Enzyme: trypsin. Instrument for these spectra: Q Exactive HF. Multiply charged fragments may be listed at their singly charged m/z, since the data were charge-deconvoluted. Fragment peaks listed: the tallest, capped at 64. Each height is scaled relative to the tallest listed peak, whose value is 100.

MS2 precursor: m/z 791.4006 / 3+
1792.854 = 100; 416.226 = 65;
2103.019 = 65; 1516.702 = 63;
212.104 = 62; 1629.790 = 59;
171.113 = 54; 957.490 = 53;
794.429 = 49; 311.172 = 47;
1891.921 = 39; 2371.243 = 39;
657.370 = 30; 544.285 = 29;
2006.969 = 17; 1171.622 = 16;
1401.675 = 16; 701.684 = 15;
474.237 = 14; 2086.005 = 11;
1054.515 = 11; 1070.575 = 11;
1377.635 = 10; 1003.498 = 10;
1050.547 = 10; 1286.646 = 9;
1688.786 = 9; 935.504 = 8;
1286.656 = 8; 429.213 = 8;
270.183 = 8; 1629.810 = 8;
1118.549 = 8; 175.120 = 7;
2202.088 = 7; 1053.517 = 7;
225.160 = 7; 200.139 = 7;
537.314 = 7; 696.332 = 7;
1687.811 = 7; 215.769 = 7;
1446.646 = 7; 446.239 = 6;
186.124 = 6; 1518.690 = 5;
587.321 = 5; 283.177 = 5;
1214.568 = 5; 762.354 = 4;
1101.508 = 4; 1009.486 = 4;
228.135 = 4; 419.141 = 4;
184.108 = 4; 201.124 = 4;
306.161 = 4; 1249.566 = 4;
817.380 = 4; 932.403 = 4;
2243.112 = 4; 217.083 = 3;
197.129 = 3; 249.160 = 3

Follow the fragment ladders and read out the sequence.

The precursor, m/z 791.4006 with charge state 3+, has neutral mass 2371.180 Da.

y ions, from the C-terminus, starting at water plus a proton (19.018):
y1 175.120: +156.102 = R
y(n) 416.226: +241.106 = a stretch that the mass alone does not identify
y(n) 544.285: +128.059 = Q
y(n) 657.370: +113.085 = L/I
y(n) 794.429: +137.059 = H
y(n) 957.490: +163.061 = Y
y(n) 1070.575: +113.085 = L/I
y(n) 1171.622: +101.047 = T
y(n) 1286.646: +115.024 = D
y(n) 1401.675: +115.029 = D
y(n) 1516.702: +115.027 = D
y(n) 1629.790: +113.088 = L/I
y(n) 1792.854: +163.064 = Y
y(n) 1891.921: +99.067 = V
y(n) 2103.019: +211.098 = a mass that would fit N + P
y(n) 2202.088: +99.069 = V
Delta mass, final y ion to intact peptide (MH+): 170.10 = a mass that would fit A + V, or G + L/I

Stepping through the b ions from the N-terminus, beginning from a proton (1.007):
b2 171.113: +170.106 = a mass that would fit A + V, or G + L/I
b3 270.183: +99.070 = V

Partial sequence: [170.106]V[211.098]VYLDDDTLYHLQ[241.106]R. Mass does not tell L from I, so L stands for either.

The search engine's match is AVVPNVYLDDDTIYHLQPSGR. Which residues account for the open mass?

The gap of 170.106 is AV, calculated 170.106.
The gap of 211.098 is PN, calculated 211.096.
The gap of 241.106 is PSG, calculated 241.106.
Calculated mass 2371.181 Da; observed 2371.180 Da.

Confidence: 99%
Peak labels:
171.113 → b2
175.120 → y1
184.108 → internal PN-CO
197.129 → internal VP
212.104 → internal PN
217.083 → internal DT
270.183 → b3
311.172 → internal VPN
416.226 → y4
474.237 → internal PNVY
544.285 → y5
587.321 → internal PNVYL
657.370 → y6
794.429 → y7
957.490 → y8
1070.575 → y9
1171.622 → y10
1286.646 → y11
1401.675 → y12
1516.702 → y13
1629.790 → y14
1792.854 → y15
1891.921 → y16
2086.005 → y18-NH3
2103.019 → y18
2202.088 → y19